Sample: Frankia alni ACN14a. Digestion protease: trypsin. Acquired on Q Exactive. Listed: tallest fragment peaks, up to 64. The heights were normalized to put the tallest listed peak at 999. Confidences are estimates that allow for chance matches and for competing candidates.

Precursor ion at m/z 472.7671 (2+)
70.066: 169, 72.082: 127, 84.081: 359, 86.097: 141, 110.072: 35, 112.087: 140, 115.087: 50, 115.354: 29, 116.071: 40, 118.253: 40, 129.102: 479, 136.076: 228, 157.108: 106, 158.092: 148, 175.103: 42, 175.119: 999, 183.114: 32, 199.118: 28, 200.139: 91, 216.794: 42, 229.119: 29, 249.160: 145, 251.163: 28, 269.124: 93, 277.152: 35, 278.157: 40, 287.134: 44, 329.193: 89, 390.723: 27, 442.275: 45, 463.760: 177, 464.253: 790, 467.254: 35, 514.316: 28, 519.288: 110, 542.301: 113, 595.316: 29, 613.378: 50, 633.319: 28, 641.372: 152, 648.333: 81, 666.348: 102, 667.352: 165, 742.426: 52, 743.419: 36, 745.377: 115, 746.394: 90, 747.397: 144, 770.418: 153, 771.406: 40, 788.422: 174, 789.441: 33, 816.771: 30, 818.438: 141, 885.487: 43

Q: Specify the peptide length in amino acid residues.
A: The peptide has 8 residues.

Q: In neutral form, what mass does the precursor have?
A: 943.520 Da = 2 × (m/z − 1.00728).

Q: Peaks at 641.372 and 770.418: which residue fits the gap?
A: With a residue mass of 129.043, glutamate (E) matches the gap of 129.046.

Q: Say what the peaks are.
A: 175.119 y1; 788.422 y7; 542.301 b5; 641.372 b6; 770.418 b7; 157.108 y1-H2O; 158.092 y1-NH3; 287.134 y2-NH3; 771.406 y7-NH3; 613.378 a6; 463.760 precursor-H2O(2+); 464.253 precursor-NH3(2+); 229.119 VE internal; 72.082 immonium V; 86.097 immonium L/I; 112.087 immonium R-NH3

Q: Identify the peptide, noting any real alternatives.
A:
1) RSQGLVER: 95%

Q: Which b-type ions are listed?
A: b5, b6 and b7.

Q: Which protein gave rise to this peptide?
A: histidine kinase (FRAAL1148, Q0RRK7), residues 480 to 487.